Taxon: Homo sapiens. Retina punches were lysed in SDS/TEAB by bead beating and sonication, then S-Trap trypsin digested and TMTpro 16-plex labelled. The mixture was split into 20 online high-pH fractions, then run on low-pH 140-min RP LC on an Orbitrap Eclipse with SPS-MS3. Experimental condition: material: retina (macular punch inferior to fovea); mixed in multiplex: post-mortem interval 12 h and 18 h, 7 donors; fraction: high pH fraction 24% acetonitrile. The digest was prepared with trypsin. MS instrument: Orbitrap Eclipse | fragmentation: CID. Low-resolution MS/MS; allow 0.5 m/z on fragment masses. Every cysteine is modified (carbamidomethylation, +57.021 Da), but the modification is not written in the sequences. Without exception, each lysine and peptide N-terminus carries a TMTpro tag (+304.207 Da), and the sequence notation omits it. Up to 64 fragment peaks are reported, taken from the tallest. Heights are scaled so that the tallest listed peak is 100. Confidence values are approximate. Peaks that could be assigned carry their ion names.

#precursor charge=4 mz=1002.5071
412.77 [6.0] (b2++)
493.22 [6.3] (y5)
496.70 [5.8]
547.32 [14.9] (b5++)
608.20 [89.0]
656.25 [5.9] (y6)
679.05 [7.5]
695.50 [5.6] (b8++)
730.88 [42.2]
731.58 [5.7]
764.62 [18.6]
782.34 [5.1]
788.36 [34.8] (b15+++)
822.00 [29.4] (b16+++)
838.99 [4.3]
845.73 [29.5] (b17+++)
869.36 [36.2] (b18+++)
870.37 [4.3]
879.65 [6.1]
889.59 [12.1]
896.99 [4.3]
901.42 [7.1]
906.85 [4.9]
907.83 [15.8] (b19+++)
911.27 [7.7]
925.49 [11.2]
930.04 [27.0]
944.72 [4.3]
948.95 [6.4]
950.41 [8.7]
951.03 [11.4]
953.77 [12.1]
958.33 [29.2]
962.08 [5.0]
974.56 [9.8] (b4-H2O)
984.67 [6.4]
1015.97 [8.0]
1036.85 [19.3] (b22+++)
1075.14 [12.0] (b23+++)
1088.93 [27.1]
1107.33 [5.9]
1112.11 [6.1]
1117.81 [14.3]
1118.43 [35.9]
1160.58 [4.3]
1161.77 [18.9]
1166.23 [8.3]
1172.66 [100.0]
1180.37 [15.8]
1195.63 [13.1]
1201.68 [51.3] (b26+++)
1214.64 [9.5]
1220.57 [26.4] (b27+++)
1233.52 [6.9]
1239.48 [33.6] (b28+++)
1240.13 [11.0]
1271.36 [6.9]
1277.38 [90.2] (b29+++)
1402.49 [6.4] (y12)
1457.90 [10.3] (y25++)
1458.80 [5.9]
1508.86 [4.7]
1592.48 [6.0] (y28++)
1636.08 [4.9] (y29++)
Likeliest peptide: KSPATPQAKPDGVTATAADEEEDEYSGGLC, 0.99
Molecular formula: C152[13C]21H275N37[15N]6O62S
Monoisotopic mass: 4005.9935 Da
Matched intensity: 41%
Source protein: Gamma-soluble NSF attachment protein (NAPG, Q99747)
Species: Homo sapiens
Precursor neutral mass: 4005.999 Da